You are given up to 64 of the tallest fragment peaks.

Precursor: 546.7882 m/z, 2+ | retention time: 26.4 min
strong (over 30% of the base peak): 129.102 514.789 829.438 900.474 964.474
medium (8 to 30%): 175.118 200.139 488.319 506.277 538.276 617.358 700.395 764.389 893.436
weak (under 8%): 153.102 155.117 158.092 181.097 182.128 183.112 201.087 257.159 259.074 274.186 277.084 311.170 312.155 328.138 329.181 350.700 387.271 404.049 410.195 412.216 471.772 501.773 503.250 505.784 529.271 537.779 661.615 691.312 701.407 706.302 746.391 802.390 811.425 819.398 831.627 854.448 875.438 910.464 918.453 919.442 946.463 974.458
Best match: KAEM(ox)ETLVR
Reliability: 0.99
Lower-ranked matches: none close
PTMs: oxidation on M4
Elemental formula: C45H81N13O16S
Calculated monoisotopic mass: 1091.5645 Da
Precursor mass error: -2.4 ppm
Intensity explained: 77%
Protein match: Dihydropyrimidinase-related protein 5 (DPYSL5, Q9BPU6)
Position in protein: 142-150
Species: Homo sapiens
Measured neutral mass: 1091.562 Da
Stretches of unproven order: none
Peak labels:
m/z 158.092: y1-NH3
m/z 175.118: y1
m/z 182.128: b2-H2O
m/z 183.112: b2-NH3
m/z 200.139: b2
m/z 257.159: y2-NH3
m/z 274.186: y2
m/z 311.170: b3-H2O
m/z 312.155: b3-NH3
m/z 329.181: b3
m/z 387.271: y3
m/z 410.195: b7++
m/z 412.216: b4-CH4SO
m/z 488.319: y4
m/z 514.789: parent-CH4SO++
m/z 537.779: parent-H2O++
m/z 538.276: parent-NH3++
m/z 617.358: y5
m/z 700.395: y6-CH4SO
m/z 706.302: b6
m/z 746.391: y6-H2O
m/z 764.389: y6
m/z 819.398: b7
m/z 829.438: y7-CH4SO
m/z 875.438: y7-H2O
m/z 893.436: y7
m/z 900.474: y8-CH4SO
m/z 918.453: b8
m/z 946.463: y8-H2O
m/z 964.474: y8

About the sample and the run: Sample from Homo sapiens. Peptides were fragmented with HCD.